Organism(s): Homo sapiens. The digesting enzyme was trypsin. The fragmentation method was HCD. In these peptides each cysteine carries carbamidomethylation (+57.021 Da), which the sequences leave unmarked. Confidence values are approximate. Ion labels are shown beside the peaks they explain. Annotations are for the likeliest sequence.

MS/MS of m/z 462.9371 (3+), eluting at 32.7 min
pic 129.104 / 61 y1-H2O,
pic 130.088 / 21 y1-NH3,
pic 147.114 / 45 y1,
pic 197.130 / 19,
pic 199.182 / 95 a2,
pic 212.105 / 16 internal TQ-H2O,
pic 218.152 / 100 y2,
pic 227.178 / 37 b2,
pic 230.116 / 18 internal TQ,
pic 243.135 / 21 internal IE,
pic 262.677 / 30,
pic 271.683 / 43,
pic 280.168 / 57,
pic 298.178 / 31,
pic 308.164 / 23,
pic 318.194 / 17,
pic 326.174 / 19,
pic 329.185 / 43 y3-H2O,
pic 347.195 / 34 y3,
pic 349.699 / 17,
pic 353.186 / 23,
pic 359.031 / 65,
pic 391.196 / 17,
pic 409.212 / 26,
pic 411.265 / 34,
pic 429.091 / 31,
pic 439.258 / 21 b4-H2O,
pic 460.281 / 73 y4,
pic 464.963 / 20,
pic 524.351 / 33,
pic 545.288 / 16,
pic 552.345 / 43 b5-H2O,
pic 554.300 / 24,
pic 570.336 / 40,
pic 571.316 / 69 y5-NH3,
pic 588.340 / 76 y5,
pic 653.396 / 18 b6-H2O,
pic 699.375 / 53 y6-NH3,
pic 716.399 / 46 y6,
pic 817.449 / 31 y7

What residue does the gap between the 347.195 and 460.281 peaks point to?
Between the peaks lies a gap of 113.086, matching leucine or isoleucine (L/I), for which the residue mass is 113.084.

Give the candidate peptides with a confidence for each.
IIETLTQQLQ(deam)AK
Probability: 99%

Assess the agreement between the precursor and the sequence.
The calculated value is m/z 462.9328, and the resulting error is +9.3 ppm.

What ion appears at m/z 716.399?
It is y6 at m/z 716.399: the last 6 residues (QQLQAK), charge 1+.

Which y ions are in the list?
y1, y2, y3, y4, y5, y6 and y7.